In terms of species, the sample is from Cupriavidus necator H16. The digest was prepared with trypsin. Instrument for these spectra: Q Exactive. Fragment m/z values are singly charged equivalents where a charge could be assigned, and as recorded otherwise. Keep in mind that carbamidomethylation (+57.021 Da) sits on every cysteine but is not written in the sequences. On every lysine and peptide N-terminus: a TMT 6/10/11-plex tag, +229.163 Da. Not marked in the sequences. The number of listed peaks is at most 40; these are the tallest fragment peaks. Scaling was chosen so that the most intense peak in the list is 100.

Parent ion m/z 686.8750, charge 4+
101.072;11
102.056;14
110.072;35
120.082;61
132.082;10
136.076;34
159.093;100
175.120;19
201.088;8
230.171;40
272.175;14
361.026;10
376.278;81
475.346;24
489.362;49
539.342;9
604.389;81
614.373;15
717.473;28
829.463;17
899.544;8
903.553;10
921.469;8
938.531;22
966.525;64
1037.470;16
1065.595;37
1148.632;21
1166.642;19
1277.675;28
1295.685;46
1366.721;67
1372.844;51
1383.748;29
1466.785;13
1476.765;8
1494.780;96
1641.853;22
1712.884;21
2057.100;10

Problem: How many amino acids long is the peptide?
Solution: It contains 21 residues.

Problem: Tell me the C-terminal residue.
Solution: Lysine [K].

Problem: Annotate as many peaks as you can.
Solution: 376.278 is y1+; 489.362 is y2+; 604.389 is y3+; 717.473 is y4+; 903.553 is y5+; 614.373 is b4+; 829.463 is b7+; 966.525 is b8+; 1065.595 is b9+; 1166.642 is b10+; 1295.685 is b11+; 1366.721 is b12+; 1494.780 is b13+; 1641.853 is b14+; 1712.884 is b15+; 921.469 is b16++; 1148.632 is b10-H2O+; 1277.675 is b11-H2O+; 1476.765 is b13-H2O+; 938.531 is a8+; 1466.785 is a13+; 201.088 is internal-EA; 101.072 is imm. Q; 102.056 is imm. E; 110.072 is imm. H; 120.082 is imm. F; 159.093 is imm. W; 230.171 is intact tag

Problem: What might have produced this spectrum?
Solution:
- EAAIASGHVTEAQFAEWIDLK: firm